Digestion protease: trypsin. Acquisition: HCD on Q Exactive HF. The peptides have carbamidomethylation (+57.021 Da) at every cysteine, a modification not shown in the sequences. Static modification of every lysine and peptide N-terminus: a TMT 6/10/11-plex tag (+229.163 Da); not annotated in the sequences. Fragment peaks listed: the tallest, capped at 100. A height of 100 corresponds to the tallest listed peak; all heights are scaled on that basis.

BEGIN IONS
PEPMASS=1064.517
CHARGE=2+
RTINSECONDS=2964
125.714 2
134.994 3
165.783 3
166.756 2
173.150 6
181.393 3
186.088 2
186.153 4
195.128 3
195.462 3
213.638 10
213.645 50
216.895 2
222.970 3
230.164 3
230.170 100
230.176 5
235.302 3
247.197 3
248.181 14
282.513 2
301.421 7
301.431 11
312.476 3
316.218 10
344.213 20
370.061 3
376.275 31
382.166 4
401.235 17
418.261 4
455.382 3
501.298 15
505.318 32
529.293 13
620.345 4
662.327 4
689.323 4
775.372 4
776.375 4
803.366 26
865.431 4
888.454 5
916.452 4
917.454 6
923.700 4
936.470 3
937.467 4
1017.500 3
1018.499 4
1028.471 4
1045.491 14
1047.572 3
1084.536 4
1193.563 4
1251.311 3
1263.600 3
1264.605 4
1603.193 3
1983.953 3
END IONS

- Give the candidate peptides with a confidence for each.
  NGQCNIEFANMDEK (confidence 0.99)

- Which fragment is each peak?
  376.275 → y1+
505.318 → y2+
620.345 → y3+
865.431 → y5+
936.470 → y6+
344.213 → b1+
401.235 → b2+
529.293 → b3+
689.323 → b4+
803.366 → b5+
916.452 → b6+
1045.491 → b7+
1263.600 → b9+
1028.471 → b7-NH3+
316.218 → a1+
501.298 → a3+
775.372 → a5+
888.454 → a6+
1017.500 → a7+
230.170 → cleaved tag
1018.499 → a7+ 13C
1264.605 → b9+ 13C

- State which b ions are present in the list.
  b1, b2, b3, b4, b5, b6, b7 and b9.

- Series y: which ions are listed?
  y1, y2, y3, y5 and y6.

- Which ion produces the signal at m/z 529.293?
  It is b3+ at m/z 529.293: the first 3 residues (NGQ), charge 1+.

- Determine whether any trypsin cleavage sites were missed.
  None present.